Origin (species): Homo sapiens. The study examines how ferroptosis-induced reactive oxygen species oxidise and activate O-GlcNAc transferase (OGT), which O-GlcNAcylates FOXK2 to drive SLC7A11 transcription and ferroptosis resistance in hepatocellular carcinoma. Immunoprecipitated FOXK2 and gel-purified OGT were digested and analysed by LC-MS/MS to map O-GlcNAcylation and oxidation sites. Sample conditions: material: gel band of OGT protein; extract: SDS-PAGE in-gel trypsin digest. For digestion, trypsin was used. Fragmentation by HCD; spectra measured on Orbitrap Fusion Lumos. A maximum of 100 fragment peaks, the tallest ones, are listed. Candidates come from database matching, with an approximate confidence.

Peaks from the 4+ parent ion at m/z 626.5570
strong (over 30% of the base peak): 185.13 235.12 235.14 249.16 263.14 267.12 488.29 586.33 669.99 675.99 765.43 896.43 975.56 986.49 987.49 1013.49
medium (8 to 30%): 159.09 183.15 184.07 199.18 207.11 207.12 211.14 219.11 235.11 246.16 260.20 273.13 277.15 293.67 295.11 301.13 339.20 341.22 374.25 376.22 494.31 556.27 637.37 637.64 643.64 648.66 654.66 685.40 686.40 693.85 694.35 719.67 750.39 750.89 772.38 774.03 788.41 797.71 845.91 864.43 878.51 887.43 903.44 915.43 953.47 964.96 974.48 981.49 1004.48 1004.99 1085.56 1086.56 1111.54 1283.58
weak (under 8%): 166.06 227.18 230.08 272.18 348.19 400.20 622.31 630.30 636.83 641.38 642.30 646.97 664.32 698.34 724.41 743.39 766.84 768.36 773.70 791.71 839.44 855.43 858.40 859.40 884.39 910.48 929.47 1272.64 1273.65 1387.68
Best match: LAYMPHTFFIGDHANM[Oxidation]FPHLK - 90%
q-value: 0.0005
Source protein: UDP-N-acetylglucosamine--peptide N-acetylglucosaminyltransferase 110 kDa subunit (OGT, O15294)
Position in protein: 696-716
Species: Homo sapiens
Order not fixed by the main ion series: L1-A2, M4-F9, I10-N15, P18-H19, L20-K21
Labelled peaks: 185.13 (b2+); 260.20 (y2+); 348.19 (b3+); 494.31 (y4+); 641.38 (y5+); 698.34 (y12++); 724.41 (y6-CH4SO+); 773.70 (y19+++); 774.03 (y19+++ 13C); 788.41 (y6+); 858.40 (b15++); 887.43 (y15-NH3++); 1004.48 (y17-NH3++); 1004.99 (y17-NH3++ 13C)